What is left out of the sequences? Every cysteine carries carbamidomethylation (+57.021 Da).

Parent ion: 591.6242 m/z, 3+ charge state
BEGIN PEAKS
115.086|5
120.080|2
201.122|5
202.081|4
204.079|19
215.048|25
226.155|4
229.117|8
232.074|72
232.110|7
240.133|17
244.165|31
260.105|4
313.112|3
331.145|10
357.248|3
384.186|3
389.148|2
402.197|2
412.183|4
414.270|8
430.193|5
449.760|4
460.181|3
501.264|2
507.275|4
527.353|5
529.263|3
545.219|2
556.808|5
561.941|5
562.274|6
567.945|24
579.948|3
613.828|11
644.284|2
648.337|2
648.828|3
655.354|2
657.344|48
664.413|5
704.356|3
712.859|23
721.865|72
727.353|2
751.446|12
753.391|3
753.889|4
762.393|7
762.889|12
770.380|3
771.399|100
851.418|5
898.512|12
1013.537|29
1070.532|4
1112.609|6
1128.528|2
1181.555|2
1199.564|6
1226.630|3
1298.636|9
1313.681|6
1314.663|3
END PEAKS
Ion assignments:
mz,ion
244.165,y2
357.248,y3
414.270,y4
527.353,y5
664.413,y6
751.446,y7
898.512,y8
449.760,y8 2+
1013.537,y9
507.275,y9 2+
1112.609,y10
556.808,y10 2+
613.828,y11 2+
1313.681,y12
657.344,y12 2+
721.865,y13 2+
771.399,y14 2+
851.418,y15 2+
567.945,y15 3+
232.074,b2
331.145,b3
460.181,b4
226.155,y2-H2O
648.337,y12-H2O 2+
648.828,y12-NH3 2+
712.859,y13-H2O 2+
762.393,y14-H2O 2+
762.889,y14-NH3 2+
204.079,a2
201.122,internal VE-CO
202.081,internal SN
229.117,internal VE
232.110,internal CV-CO
260.105,internal CV
389.148,internal CVE
430.193,internal VESN
120.080,imm F
Candidate sequences: {"ACVESNVDFSHLGLPK": 0.99}
Mods: only the fixed ones
Elemental formula: C77H121N21O25S
Monoisotopic mass: 1771.8563 Da
Cleavages seen: 14 of 15
Stretches of unproven order: P15-K16

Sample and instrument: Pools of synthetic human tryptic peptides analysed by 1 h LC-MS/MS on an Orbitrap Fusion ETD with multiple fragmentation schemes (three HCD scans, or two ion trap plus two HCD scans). Experimental condition: run type: standard. The peptide ions were fragmented by HCD. The sample consists of synthetic peptides.